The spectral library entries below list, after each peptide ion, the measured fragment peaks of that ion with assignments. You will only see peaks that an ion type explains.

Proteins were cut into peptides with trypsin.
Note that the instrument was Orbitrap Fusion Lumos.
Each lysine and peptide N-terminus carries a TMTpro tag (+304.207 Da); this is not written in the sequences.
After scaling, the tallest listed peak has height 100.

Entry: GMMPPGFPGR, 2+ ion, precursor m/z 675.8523
215.114,7 "y2-17"; 252.133,8 "internal PPG"; 305.214,31 "intact tag"; 312.166,49 "y3-17"; 329.192,41 "y3"; 362.236,22 "b1"; 399.201,31 "internal PPGF"; 465.280,14 "a2"; 476.260,9 "y4"; 493.276,57 "b2"
533.279,9 "y5"; 553.274,6 "internal PPGFPG"; 596.321,28 "a3"; 624.317,100 "b3"; 630.334,17 "y6"; 710.359,70 "y7-17"; 721.372,7 "b4"; 727.387,98 "y7"; 858.429,23 "y8"; 875.445,22 "b6"
989.464,14 "y9"; 994.515,17 "a7"; 1022.512,23 "b7"
Assignment confidence: firm

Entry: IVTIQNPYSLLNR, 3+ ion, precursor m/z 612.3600
136.076,4 "Y immonium"; 175.119,8 "y1"; 233.128,13 "internal PY-28"; 242.150,4 "internal IQ"; 243.108,6 "internal QN"; 261.123,4 "internal PY"; 272.134,5 "y2-17"; 289.161,8 "y2"; 305.213,5 "intact tag"; 330.144,5 "internal PYS-18"
348.154,7 "internal PYS"; 385.218,4 "y3-17"; 390.303,11 "a1"; 402.245,10 "y3"; 418.297,42 "b1"; 431.742,8 "y7^2+"; 461.238,2 "internal PYSL"; 489.370,3 "a2"; 515.328,11 "y4"; 517.366,47 "b2"
543.791,2 "y9-18^2+"; 585.337,2 "y5-17"; 590.419,4 "a3"; 600.403,43 "b3-18"; 602.360,40 "y5"; 618.413,100 "b3"; 688.364,2 "internal PYSLLN"; 703.506,6 "a4"; 713.486,13 "b4-18"; 731.498,25 "b4"
747.411,1 "y6-18"; 748.400,2 "y6-17"; 765.424,23 "y6"; 831.561,1 "a5"; 844.467,3 "y7-18"; 845.452,6 "y7-17"; 859.557,13 "b5"; 862.475,78 "y7"; 959.495,5 "y8-17"; 973.598,7 "b6"
976.519,25 "y8"; 1087.552,6 "y9-17"; 1104.577,8 "y9"
Assignment confidence: firm

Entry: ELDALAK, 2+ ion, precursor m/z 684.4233
305.214,12 "intact tag"; 406.263,10 "a1"; 434.256,54 "b1"; 451.320,55 "y1"; 519.345,5 "a2"; 522.357,63 "y2"; 547.340,19 "b2"; 635.439,23 "y3"; 662.367,100 "b3"; 675.417,9 "precursor-18^2+"
705.411,7 "a4"; 706.477,56 "y4"; 733.404,58 "b4"; 818.491,12 "a5"; 821.504,25 "y5"; 846.488,57 "b5"; 917.525,48 "b6"; 934.591,21 "y6"
Assignment confidence: firm

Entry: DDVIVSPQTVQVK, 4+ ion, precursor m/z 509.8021
226.118,23 "internal PQ"; 305.214,20 "intact tag"; 309.155,25 "internal PQT-18"; 327.165,23 "internal PQT"; 451.319,70 "y1"; 535.265,80 "b2"; 550.388,50 "y2"; 552.339,21 "y7^2+"; 634.337,100 "b3"; 678.448,32 "y3"
747.419,25 "b4"; 777.517,23 "y4"
Assignment confidence: firm

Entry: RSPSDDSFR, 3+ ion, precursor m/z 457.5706
120.081,29 "F immonium"; 175.119,33 "y1"; 231.161,21 "b1^2+"; 274.677,6 "b2^2+"; 305.160,15 "y2-17"; 305.215,8 "intact tag"; 322.186,7 "y2"; 392.193,6 "y3-17"; 409.219,100 "y3"; 412.181,14 "y7^2+"
424.233,35 "b5^2+"; 481.746,66 "b6^2+"; 524.245,63 "y4"; 525.263,34 "b7^2+"; 531.320,46 "b2-17"; 639.273,25 "y5"; 726.303,40 "y6"; 823.356,52 "y7"; 892.384,12 "y8-18"; 910.386,38 "y8"
Assignment confidence: firm